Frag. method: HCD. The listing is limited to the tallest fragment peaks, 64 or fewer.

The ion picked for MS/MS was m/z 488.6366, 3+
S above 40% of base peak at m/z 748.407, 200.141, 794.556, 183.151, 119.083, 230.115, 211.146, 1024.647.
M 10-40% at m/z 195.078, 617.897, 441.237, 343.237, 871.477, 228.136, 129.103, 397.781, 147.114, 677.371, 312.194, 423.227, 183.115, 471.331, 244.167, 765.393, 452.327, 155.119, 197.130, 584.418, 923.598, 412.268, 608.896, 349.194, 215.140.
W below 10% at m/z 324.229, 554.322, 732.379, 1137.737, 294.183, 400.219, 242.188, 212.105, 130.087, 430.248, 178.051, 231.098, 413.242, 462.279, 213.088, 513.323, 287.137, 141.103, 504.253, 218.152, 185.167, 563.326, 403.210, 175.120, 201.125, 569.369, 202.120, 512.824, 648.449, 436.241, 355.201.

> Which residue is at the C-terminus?
Lysine, K.

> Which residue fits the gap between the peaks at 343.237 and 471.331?
They sit 128.094 apart, and that matches lysine (K) (residue mass 128.095).

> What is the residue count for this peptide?
13 residues long.

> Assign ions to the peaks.
129.103  y(1)-H2O
130.087  y(1)-NH3
147.114  y(1)
202.120  a(2)
212.105  b(2)-H2O
213.088  b(2)-NH3
230.115  b(2)
294.183  int PLT-H2O
312.194  int PLT
324.229  int PII
343.237  y(3)
397.781  y(7)++
412.268  y(11)+++
423.227  b(4)-NH3
441.237  int PLTE
452.327  int PIIK
471.331  y(4)
512.824  y(9)++
513.323  y(9)++ 13C
569.369  y(10)++
584.418  y(5)
608.896  y(11)-H2O++
617.897  y(11)++
648.449  int PIIKPV
794.556  y(7)
923.598  y(8)
1024.647  y(9)
1137.737  y(10)

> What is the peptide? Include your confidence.
TQPLTEPIIKPVK
Confidence: confident
Probably mixed in: NIANTLMAK/2 at m/z 488.27, with y(2) 218.152, b(2) 228.136, y(3) 349.194, y(4) 462.279, y(5) 563.326, y(6) 677.371, y(7) 748.407